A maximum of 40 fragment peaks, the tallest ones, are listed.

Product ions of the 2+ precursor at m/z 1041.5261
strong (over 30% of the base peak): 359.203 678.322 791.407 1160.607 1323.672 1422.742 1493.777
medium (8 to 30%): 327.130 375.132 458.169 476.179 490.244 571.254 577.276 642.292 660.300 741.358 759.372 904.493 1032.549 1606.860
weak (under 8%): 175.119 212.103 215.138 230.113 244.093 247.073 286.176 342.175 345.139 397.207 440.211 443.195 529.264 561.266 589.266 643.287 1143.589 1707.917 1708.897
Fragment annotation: 175.119: y1 +R, 359.203: y3 +PS, 490.244: y4 +M, 577.276: y5 +S, 678.322: y6 +T, 791.407: y7 +L, 904.493: y8 +I, 1032.549: y9 +Q, 1160.607: y10 +Q, 1323.672: y11 +Y, 1422.742: y12 +V, 1493.777: y13 +A, 1606.860: y14 +L, 1707.917: y15 +T, 247.073: b2 +MD, 375.132: b3 +Q, 476.179: b4 +T, 589.266: b5 +L, 660.300: b6 +A, 759.372: b7 +V, 342.175: y3-NH3, 1143.589: y10-NH3, 458.169: b4-H2O, 571.254: b5-H2O, 642.292: b6-H2O, 741.358: b7-H2O, 561.266: a5, 212.103: internal QT-H2O, 215.138: internal TL, 230.113: internal QT, 244.093: internal DQ, 286.176: internal TLA, 327.130: internal DQT-H2O, 345.139: internal DQT
Best candidate: MDQTLAVYQQILTSMPSR [99%]
Modified residues: none
Chemical formula: C89H148N24O29S2
Mass error: +4.4 ppm
Intensity explained: 94%
Backbone bonds with an ion: 15 of 17
Source protein: Leptin (LEP, P41159)
Neutral mass: 2081.038 Da
Order taken from the database: M1-D2, P16-S17

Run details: Taxonomy: Homo sapiens. Peptides were produced with trypsin as the protease. Fragmentation | HCD.